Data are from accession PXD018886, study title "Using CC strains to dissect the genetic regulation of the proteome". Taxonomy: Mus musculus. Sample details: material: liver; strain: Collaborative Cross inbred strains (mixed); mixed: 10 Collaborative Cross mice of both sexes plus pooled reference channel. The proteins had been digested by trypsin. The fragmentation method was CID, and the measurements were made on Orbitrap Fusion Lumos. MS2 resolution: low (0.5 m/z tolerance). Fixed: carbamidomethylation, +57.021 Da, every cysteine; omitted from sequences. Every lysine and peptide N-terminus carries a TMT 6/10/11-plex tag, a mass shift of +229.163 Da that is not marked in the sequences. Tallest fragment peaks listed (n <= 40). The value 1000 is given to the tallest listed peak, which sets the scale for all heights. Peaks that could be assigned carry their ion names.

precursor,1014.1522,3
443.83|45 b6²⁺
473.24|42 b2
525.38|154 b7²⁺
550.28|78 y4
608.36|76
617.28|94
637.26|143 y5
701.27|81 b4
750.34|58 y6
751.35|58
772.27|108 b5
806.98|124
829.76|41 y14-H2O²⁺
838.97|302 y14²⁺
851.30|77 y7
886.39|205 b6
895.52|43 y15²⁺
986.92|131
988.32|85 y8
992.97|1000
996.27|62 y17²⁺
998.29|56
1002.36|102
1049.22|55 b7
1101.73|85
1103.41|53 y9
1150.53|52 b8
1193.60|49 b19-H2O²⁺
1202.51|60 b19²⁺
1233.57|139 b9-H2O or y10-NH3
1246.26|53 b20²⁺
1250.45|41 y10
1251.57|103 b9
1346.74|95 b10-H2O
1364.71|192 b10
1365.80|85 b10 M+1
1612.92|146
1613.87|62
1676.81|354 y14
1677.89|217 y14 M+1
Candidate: ENPMANYTTIPTEVM(ox)DHTISPFMR
ID confidence: 0.99
Modified residues: oxidation on M15
Formula: C129[13C]4H207N32[15N]O42S3
Precursor error: +0.2 ppm
Share of listed intensity explained: 61%
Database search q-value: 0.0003
Species: Mus musculus